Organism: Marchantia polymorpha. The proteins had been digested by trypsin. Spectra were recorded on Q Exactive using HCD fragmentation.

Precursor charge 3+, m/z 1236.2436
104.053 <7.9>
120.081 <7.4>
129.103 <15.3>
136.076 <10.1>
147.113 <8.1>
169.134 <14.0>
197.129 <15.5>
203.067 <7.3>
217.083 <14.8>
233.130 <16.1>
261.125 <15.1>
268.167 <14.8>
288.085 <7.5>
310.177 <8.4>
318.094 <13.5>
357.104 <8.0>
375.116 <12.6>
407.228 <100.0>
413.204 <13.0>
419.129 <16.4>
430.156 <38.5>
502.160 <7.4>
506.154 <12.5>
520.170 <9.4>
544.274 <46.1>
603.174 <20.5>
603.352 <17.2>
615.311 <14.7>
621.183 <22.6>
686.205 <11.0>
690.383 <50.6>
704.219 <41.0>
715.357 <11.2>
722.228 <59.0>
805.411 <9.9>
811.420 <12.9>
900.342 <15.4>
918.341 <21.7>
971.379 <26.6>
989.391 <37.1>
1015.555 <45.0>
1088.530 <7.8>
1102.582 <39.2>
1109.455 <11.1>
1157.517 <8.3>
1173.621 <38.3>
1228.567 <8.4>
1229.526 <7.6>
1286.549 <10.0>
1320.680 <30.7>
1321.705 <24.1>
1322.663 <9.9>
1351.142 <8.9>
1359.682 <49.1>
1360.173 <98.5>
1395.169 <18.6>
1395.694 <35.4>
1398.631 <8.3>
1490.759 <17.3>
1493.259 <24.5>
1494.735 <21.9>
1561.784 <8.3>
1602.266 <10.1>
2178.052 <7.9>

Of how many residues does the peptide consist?
37 residues long.

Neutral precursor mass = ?
Applying (m/z − 1.00728) × 3 yields 3705.709 Da.

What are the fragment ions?
immonium M 104.053, immonium F 120.081, y1-H2O+ 129.103, immonium Y 136.076, y1+ 147.113, int. PV-CO 169.134, int. PV 197.129, b2+ 203.067, int. DT 217.083, int. PY-CO 233.130, int. PY 261.125, int. PVA 268.167, int. DDG 288.085, y2+ 310.177, b3+ 318.094, b4-H2O+ 357.104, b4+ 375.116, y3+ 407.228, int. DTPV 413.204, b5+ 506.154, int. PGSSSK 544.274, b6-H2O+ 603.174, y5+ 603.352, b6+ 621.183, y6+ 690.383, b7-H2O+ 704.219, b7+ 722.228, y7+ 805.411, b9-H2O+ 900.342, b10-H2O+ 971.379, b10+ 989.391, y9+ 1015.555, y10+ 1102.582, y11+ 1173.621, y12+ 1320.680, y27-NH3++ 1351.142, y27++ 1359.682, y27++ iso1 1360.173, y30++ 1493.259

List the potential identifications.
- SDDGMDTPVAPGSSSKPADDSQAGLFASPLDSPVPYK (prob. 0.99)

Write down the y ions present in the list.
y1, y2, y3, y5, y6, y7, y9, y10, y11, y12, y27 and y30.

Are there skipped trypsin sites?
No.

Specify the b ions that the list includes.
b2, b3, b4, b5, b6, b7 and b10.